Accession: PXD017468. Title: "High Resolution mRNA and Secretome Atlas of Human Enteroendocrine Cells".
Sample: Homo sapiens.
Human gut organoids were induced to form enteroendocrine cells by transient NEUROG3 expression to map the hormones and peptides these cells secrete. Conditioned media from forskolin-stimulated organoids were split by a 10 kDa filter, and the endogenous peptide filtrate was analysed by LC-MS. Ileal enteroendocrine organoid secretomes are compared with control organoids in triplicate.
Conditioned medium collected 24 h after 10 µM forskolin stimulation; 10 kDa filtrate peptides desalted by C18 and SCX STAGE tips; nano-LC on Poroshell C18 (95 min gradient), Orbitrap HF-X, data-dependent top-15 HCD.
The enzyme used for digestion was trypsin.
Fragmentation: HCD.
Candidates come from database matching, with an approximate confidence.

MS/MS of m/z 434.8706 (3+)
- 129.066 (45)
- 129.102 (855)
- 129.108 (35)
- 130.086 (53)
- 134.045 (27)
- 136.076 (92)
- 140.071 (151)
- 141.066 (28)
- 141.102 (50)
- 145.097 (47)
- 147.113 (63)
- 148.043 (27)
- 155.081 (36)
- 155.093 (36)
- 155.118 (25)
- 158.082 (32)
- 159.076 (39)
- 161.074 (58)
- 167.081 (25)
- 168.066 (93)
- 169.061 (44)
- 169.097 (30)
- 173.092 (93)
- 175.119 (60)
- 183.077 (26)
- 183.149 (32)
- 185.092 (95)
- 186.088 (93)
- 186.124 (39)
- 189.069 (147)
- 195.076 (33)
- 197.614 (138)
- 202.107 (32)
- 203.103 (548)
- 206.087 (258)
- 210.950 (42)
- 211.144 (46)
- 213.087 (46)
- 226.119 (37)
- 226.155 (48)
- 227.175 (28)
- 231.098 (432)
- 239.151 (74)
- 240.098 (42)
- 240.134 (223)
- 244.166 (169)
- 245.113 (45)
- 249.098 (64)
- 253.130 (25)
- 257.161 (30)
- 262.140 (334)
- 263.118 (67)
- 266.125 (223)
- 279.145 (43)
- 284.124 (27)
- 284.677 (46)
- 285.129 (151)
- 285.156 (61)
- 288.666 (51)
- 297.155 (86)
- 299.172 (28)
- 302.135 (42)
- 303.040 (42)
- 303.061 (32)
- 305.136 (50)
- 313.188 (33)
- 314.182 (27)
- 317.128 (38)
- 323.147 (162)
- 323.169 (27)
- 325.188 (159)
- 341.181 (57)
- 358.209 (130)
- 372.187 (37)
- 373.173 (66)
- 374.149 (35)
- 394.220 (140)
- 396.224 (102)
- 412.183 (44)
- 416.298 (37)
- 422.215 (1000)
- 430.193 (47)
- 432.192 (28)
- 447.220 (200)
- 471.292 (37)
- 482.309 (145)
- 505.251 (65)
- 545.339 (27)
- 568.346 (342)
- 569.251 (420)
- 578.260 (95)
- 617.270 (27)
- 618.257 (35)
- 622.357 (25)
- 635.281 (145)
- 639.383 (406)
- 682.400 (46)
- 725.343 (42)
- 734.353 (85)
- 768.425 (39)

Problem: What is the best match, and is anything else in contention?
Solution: HQGVM(+15.99)VGMGQKD
Certainty: 99%

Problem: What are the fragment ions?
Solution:
* 134.045 = y1 +D
* 262.140 = y2 +K
* 447.220 = y4 +GQ
* 578.260 = y5 +M
* 635.281 = y6 +G
* 734.353 = y7 +V
* 266.125 = b2 +HQ
* 323.147 = b3 +G
* 422.215 = b4 +V
* 569.251 = b5 +M(+15.99)
* 285.129 = b5^2
* 725.343 = b7 +VG
* 245.113 = y2-NH3
* 372.187 = y3-H2O
* 373.173 = y3-NH3
* 430.193 = y4-NH3
* 617.270 = y6-H2O
* 618.257 = y6-NH3
* 432.192 = y8-H2O^2
* 249.098 = b2-NH3
* 305.136 = b3-H2O
* 505.251 = b5-CH4SO
* 394.220 = a4
* 285.156 = int. QGV
* 314.182 = int. GQK
* 317.128 = int. MGQ
* 374.149 = int. GMGQ

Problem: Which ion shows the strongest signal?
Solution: The identity of the m/z 422.215 peak is b4: the first 4 residues (HQGV), charge 1+.

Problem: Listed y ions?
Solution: y1, y2, y4, y5, y6 and y7.

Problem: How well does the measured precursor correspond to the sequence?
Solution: Calculated m/z 434.8692 implies an error of +3.3 ppm.